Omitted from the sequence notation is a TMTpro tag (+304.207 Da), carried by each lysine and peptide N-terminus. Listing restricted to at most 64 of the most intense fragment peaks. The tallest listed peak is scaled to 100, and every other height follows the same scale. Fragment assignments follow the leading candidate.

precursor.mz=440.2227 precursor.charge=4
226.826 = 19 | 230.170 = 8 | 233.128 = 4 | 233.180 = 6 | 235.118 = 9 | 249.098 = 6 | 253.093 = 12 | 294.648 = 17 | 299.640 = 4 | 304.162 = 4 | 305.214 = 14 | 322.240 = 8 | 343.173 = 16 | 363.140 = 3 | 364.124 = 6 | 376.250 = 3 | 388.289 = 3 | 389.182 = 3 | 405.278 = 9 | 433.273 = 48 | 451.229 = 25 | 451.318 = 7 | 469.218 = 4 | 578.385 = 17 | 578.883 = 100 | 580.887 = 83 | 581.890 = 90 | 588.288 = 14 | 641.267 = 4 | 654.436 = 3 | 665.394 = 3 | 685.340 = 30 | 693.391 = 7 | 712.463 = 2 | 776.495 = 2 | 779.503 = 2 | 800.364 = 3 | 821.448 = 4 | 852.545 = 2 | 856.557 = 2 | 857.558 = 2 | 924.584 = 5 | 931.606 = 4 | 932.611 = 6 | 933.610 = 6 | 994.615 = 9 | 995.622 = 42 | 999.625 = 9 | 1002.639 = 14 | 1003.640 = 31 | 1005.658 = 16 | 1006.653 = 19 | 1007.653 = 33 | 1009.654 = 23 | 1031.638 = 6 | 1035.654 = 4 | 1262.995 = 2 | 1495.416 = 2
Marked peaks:
m/z 304.162: y2
m/z 451.229: y3
m/z 588.288: y4
m/z 294.648: y4^2
m/z 685.340: y5
m/z 343.173: y5^2
m/z 800.364: y6
m/z 469.218: y7^2
m/z 433.273: b1
m/z 693.391: b3
m/z 821.448: b4
m/z 405.278: a1
m/z 665.394: a3
m/z 389.182: int PYQ
m/z 641.267: int PYQHD
m/z 305.214: cleaved tag
Assignment: QPYQHDPHFER (very strong, 99%)
Mods: only the fixed ones
Formula: C73[13C]7H113N21[15N]2O22
Precursor error: +0.6 ppm
Matched intensity: 24%
Backbone bonds with an ion: 8 of 10
Stretches of unproven order: P2-Y3, E10-R11

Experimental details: Digest: trypsin. The mass spectrometer was Orbitrap Fusion Lumos.